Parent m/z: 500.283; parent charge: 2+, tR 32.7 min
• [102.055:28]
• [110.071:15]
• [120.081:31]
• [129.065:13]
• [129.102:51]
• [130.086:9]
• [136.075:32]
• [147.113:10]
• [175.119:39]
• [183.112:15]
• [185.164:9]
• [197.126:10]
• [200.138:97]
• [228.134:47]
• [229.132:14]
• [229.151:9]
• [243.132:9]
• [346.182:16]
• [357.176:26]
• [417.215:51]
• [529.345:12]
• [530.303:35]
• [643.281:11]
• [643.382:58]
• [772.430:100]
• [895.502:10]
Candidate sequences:
- NLELLAGNR (0.99)
PTMs: none
Chemical formula: C42H74N14O14
Theoretical neutral mass: 998.5509 Da
Matched intensity: 69%
From protein: Uncharacterized protein (VC_1703, Q9KRD9)
Measured neutral mass: 998.551 Da
Identified fragments: 772.430 y7 | 200.138 a2 | 643.382 y6 | 417.215 y4 | 228.134 b2 | 175.119 y1 | 530.303 y5 | 102.055 Imm-E | 357.176 b3 | 346.182 y3 | 129.065 AG internal | 243.132 LE internal

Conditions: This one is from Vibrio cholerae O1 biovar El Tor str. N16961. Sample details: material: cell lysate immunoprecipitate; genotype: wild type with SPA-tagged vcdP over-expression plasmid; treatment: anti-FLAG pull-down; medium: LB; time: mid-log phase. Cleaved with trypsin. Recorded with HCD fragmentation (instrument: Q Exactive Plus).